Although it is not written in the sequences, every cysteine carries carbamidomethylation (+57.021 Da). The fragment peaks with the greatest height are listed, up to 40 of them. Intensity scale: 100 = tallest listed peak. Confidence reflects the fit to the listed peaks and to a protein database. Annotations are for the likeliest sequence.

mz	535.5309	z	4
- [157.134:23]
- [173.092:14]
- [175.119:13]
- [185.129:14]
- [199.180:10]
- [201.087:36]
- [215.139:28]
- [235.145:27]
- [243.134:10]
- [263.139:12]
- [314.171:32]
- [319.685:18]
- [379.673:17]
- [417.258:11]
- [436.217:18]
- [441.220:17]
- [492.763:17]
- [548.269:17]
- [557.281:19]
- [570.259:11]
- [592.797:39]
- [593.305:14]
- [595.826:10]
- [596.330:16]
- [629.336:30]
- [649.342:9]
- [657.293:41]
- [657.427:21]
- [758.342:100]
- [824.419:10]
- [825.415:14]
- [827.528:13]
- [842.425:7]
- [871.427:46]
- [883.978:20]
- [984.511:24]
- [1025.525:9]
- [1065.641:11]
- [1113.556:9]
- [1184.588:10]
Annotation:
y1 +R: 175.12
y3 +HE: 441.22
y4 +E: 570.26
y5 +S: 657.29
y6 +T: 758.34
y6(2+): 379.67
y7 +L: 871.43
y7(2+): 436.22
y8 +L: 984.51
y8(2+): 492.76
y9 +E: 1113.56
y9(2+): 557.28
y10 +A: 1184.59
y10(2+): 592.80
y11(2+) +I: 649.34
b7: 842.43
y9-H2O(2+): 548.27
b7-H2O: 824.42
b7-NH3: 825.42
internal AL-CO: 157.13
internal AE-CO: 173.09
internal AL: 185.13
internal AE: 201.09
internal LT: 215.14
internal EL: 243.13
internal IAE: 314.17
Best match: QEK[+114.0429]ALSAIAELLTSEHER (firm)
PTMs: a diglycine remnant of ubiquitin on K3 | Molecular formula: C90H151N27O33 | Mass error: -1.1 ppm

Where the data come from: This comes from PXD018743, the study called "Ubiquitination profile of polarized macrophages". The sample was obtained from Mus musculus. Enzyme used for proteolysis: trypsin. For these measurements the instrument was Q Exactive and fragmentation was done by HCD.